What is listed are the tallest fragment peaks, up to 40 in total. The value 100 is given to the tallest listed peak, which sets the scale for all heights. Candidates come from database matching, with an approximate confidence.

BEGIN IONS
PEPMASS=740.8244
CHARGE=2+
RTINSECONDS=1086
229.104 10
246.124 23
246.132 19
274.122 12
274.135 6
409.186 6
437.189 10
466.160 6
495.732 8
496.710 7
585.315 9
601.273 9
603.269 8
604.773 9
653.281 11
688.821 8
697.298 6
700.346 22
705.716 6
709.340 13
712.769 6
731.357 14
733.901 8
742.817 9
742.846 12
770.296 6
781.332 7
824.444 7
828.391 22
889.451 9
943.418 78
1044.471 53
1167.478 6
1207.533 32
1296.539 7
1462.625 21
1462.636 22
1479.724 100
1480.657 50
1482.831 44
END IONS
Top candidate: C[Carbamidomethyl]LYTDQDNQPAR
Estimated probability: 99%
Precursor error: -4.7 ppm; Share of listed intensity explained: 45%; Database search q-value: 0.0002; Protein: Bifunctional aldehyde-alcohol dehydrogenase AdhE (adhE, P0A9Q8); Location: 370-381; Specificity: one end was not made by the enzyme
Fragment annotation: 585.32 [y5], 700.35 [y6 +D], 828.39 [y7 +Q], 943.42 [y8 +D], 1044.47 [y9 +T], 1207.53 [y10 +Y], 274.12 [b2 +C[Carbamidomethyl]L], 437.19 [b3 +Y], 781.33 [b6 +TDQ], 246.12 [a2], 409.19 [a3], 1480.66 [parent]

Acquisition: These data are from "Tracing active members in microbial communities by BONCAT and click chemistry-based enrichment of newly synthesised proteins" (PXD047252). The study covers Saccharomyces cerevisiae and Escherichia coli str. K-12 substr. W3110. Conditions of this sample: extract: newly synthesised protein eluate (amino acid-blocked streptavidin beads). The protein sample was treated with trypsin for digestion. Instrument: Bruker Daltonics timsTOF series.